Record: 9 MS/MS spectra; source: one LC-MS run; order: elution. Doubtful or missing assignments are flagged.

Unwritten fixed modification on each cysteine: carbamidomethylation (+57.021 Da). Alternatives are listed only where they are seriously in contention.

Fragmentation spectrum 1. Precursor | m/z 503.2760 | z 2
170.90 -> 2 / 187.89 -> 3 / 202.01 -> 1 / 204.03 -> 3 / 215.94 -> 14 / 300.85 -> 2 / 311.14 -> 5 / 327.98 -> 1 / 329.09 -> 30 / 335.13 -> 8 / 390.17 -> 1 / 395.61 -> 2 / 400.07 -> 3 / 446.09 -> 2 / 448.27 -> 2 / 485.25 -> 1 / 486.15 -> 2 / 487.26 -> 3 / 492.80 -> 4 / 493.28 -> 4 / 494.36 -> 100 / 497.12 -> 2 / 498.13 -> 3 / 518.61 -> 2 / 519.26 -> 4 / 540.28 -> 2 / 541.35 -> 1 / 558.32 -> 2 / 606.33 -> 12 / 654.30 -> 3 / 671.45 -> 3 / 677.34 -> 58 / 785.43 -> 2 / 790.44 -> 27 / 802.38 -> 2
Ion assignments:
204.03: y2
215.94: b2
311.14: b3-H2O
329.09: b3
335.13: y3
395.61: y8²⁺
400.07: b4
448.27: y4
487.26: b5
494.36: p-H2O²⁺
519.26: y5
540.28: b6-H2O
606.33: y6
654.30: b7-NH3
671.45: b7
677.34: y7
785.43: b8-NH3
790.44: y8
802.38: b8
Leading candidate: NTIASAIMGK (prob. 0.99)
Share of listed intensity explained: 90%
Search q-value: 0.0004

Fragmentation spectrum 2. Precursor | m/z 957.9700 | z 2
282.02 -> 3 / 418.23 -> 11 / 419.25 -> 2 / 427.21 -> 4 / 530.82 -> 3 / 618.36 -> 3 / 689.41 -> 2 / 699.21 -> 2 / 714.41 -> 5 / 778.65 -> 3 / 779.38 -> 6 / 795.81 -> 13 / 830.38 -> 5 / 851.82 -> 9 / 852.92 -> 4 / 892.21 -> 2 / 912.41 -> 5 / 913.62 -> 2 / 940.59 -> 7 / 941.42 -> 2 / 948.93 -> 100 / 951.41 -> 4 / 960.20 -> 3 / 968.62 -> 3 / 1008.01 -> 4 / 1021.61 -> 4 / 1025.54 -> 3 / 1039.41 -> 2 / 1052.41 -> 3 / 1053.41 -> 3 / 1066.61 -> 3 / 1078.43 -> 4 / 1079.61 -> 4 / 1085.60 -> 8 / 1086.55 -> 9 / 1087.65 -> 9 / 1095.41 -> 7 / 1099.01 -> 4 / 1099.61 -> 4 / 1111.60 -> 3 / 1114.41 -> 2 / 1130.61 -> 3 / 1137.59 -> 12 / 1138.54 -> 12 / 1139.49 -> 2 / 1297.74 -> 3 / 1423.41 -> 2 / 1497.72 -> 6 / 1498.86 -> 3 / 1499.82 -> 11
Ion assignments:
418.23: y4
419.25: y4 13C
427.21: b4
618.36: y6
795.81: y15²⁺
830.38: b8
851.82: y16²⁺
948.93: p-H2O²⁺
1085.60: y10
1137.59: b11
1297.74: b12
1497.72: b14
1498.86: b14 13C
Leading candidate: IVITCAGDHGICAEGVSR (prob. 0.90)
Share of listed intensity explained: 54%
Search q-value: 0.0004

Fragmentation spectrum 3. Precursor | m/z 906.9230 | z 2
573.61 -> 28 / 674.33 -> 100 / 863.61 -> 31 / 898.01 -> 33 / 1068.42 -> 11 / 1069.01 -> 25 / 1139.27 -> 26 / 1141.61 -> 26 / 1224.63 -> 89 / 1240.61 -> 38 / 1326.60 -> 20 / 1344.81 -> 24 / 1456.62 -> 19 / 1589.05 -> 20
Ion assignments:
573.61: y5
674.33: y6
898.01: p-H2O²⁺
1068.42: b8 or y9
1139.27: b9
1240.61: b10
1326.60: y11-NH3
1456.62: y12 or b12
Leading candidate: VQELCDCYATTDPLK (prob. 0.90)
Share of listed intensity explained: 56%
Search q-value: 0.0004

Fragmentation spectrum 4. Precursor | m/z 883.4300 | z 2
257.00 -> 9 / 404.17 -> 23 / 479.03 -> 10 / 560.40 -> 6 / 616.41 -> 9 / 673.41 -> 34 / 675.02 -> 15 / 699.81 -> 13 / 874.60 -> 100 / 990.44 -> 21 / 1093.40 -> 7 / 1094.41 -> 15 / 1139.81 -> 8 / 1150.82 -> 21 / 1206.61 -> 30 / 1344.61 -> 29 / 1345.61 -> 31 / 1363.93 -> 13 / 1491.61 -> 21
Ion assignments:
257.00: y2-H2O
404.17: y3
560.40: b5
616.41: y5
673.41: y6
675.02: b6
874.60: p-H2O²⁺
990.44: y9
1093.40: b10
1206.61: y11
1344.61: b13-H2O
1491.61: b14
Leading candidate: IFDALDTDDSGLVEQK (prob. 0.90)
Share of listed intensity explained: 73%
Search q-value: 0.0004

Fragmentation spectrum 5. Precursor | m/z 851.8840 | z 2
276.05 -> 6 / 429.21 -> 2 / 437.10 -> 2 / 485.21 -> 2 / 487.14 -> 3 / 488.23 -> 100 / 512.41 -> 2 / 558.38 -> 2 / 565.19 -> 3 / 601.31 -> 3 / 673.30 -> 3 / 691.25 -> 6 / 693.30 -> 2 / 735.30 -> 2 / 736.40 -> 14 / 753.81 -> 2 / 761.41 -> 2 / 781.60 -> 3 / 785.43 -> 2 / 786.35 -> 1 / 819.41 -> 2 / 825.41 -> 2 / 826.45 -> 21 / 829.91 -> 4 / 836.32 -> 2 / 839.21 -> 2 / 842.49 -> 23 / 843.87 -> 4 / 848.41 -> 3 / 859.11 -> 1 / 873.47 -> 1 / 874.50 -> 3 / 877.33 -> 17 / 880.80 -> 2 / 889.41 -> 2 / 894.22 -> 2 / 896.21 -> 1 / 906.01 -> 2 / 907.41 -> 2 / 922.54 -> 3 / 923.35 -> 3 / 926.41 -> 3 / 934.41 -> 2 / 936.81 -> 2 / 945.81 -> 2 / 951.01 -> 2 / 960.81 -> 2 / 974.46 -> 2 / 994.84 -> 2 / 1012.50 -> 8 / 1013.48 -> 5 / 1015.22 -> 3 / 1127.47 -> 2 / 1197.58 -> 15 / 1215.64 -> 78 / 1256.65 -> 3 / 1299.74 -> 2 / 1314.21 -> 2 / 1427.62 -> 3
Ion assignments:
276.05: y2
488.23: y4
601.31: y5
673.30: b6-H2O
691.25: b6
826.45: y7
842.49: p-H2O²⁺
877.33: b7
974.46: b8
1012.50: y8
1013.48: y8 13C
1197.58: b10-H2O
1215.64: b10
1256.65: y10
1427.62: b12
Leading candidate: EAFVEDWPQIPDEK (prob. 0.99)
Share of listed intensity explained: 74%
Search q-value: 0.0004

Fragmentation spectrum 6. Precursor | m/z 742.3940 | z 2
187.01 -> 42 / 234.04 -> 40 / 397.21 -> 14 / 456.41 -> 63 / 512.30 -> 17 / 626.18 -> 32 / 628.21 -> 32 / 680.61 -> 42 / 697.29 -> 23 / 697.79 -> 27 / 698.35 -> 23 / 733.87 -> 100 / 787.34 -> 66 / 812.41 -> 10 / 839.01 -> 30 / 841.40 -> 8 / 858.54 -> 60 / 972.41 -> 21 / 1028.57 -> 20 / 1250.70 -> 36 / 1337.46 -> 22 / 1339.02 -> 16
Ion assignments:
234.04: y2
397.21: y3
456.41: b5
512.30: y4
626.18: y5
697.29: y6
733.87: p-H2O²⁺
787.34: b8
841.40: b9-NH3
858.54: b9
972.41: b10
1028.57: y9
1250.70: b12
1337.46: b13
Leading candidate: TAAVLFALANDYSK (prob. 0.99)
Share of listed intensity explained: 70%
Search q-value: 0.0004

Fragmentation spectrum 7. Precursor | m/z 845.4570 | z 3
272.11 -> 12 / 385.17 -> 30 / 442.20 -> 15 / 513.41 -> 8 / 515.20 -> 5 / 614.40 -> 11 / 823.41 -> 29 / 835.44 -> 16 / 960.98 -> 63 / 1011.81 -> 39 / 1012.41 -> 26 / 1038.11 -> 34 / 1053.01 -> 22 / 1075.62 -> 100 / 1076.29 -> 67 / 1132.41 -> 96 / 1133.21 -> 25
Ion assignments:
272.11: y2
385.17: y3 or b4
442.20: y4
513.41: y5
614.40: y6
823.41: y8-NH3
960.98: b18²⁺
1011.81: b19²⁺
1038.11: b20-H2O²⁺
1075.62: y20²⁺ or b21²⁺
1132.41: b22²⁺
Leading candidate: IIGTNSYEETADSDVVIITAGIPR (prob. 0.60); alternatively none of these (prob. 0.40)

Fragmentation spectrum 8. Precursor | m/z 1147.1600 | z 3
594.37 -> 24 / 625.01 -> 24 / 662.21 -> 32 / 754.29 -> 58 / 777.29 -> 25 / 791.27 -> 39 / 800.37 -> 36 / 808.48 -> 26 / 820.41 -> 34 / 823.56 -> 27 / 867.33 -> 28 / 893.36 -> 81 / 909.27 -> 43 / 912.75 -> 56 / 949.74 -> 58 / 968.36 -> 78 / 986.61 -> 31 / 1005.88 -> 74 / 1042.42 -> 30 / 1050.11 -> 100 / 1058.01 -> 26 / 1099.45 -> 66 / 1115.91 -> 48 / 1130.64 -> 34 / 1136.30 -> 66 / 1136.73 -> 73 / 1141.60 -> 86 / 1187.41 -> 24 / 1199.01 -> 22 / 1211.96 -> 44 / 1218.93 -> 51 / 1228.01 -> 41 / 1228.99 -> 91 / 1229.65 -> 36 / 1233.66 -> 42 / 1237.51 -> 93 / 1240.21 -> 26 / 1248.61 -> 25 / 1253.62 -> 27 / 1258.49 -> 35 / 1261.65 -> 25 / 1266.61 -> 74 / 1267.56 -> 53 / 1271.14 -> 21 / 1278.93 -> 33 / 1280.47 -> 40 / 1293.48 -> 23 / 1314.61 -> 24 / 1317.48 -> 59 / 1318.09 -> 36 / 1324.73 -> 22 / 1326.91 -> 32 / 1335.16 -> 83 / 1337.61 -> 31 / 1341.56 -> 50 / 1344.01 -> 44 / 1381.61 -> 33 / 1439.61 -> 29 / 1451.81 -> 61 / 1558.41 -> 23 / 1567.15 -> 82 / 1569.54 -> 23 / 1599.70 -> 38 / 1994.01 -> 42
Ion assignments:
594.37: y5
754.29: y6
791.27: b7
800.37: y14²⁺
867.33: y7
893.36: y15²⁺
949.74: b18²⁺
968.36: y8
986.61: y17²⁺
1050.11: b20²⁺
1099.45: y9
1341.56: y11
1344.01: b25²⁺
1558.41: b29-H2O²⁺
1567.15: b29²⁺
1599.70: y14
Leading candidate: (-17.03)-QAHDLGWTGPFM(+15.99)GADAWGNSELMTLCGDDCK (prob. 0.40); alternatively (-17.03)-QAH(+15.99)DLGWTGPFMGADAWGNSELMTLCGDDCK (prob. 0.10); alternatively (-17.03)-QAHDLGWTGPFMGADAWGNSELM(+15.99)TLCGDDCK (prob. 0.10); alternatively (-17.03)-QAHDLGW(+15.99)TGPFMGADAWGNSELMTLCGDDCK (prob. 0.10); alternatively none of these (prob. 0.30)
The fragments leave the site open.

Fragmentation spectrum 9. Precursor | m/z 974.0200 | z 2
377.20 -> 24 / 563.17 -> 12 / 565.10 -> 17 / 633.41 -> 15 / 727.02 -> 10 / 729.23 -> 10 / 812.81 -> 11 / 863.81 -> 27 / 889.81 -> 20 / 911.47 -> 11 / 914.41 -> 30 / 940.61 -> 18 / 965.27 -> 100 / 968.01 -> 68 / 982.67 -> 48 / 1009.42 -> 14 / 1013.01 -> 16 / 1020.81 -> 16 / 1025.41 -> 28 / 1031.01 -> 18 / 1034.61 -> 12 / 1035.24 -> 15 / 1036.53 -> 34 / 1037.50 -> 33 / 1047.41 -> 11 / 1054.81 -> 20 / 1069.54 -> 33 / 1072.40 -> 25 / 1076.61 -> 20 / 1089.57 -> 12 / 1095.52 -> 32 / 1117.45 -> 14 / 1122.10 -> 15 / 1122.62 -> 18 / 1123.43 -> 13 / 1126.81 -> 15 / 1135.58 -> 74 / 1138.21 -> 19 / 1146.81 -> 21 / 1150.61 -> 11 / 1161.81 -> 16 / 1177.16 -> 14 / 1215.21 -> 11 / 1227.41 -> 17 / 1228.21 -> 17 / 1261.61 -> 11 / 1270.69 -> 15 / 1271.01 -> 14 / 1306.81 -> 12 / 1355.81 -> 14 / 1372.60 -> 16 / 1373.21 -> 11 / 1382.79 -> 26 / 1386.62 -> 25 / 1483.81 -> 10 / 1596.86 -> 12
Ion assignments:
565.10: y5
911.47: b8
965.27: p-H2O²⁺
982.67: b9
1036.53: y10
1069.54: b10
1122.62: b11-H2O
1123.43: b11-H2O 13C
1135.58: y11
1382.79: b13
1483.81: b14
1596.86: b15-H2O
Leading candidate: EDLLDLIVASAIETMDAK (prob. 0.90)
Share of listed intensity explained: 33%
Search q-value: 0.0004

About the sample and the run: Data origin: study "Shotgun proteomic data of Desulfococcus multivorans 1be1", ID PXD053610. The sample material stems from Desulfococcus multivorans DSM 2059. Sample details: strain: 1be1 (DSM 2059); material: cells; extract: whole-cell lysate, tryptic digest (soluble proteins, shotgun). The digest was prepared with trypsin. These spectra were measured on Bruker Daltonics amaZon series. Fragment tolerance: 0.5 m/z.